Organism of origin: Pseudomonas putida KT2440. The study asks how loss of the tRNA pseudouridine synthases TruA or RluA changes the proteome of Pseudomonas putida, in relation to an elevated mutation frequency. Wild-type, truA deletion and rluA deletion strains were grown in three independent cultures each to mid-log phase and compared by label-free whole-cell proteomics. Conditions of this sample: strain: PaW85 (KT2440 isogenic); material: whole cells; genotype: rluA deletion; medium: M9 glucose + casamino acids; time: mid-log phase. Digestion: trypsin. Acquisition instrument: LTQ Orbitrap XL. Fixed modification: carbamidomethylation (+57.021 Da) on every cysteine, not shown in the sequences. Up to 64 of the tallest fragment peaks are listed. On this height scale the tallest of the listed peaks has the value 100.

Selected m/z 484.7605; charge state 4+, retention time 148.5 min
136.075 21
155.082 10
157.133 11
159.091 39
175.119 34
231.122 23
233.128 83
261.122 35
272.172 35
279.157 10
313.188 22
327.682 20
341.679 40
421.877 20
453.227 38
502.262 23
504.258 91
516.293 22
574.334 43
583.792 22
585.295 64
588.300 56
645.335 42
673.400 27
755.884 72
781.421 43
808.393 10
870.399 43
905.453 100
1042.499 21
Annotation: 136.08 -> imm Y; 155.08 -> PG internal; 159.09 -> imm W; 175.12 -> y1+; 233.13 -> PY-CO internal; 261.12 -> PY internal; 272.17 -> y2+; 313.19 -> b3+; 453.23 -> y7++; 504.26 -> y12+++; 516.29 -> y4+; 645.34 -> y5+; 755.88 -> y12++; 808.39 -> y6+; 905.45 -> y7+; 1042.50 -> y8+
First choice: IQALPGWKHPYELMPR (more likely than not, 70%); LQALPGWKHPYELMPR (less likely, 30%)
The sequence fits with Ile and with Leu.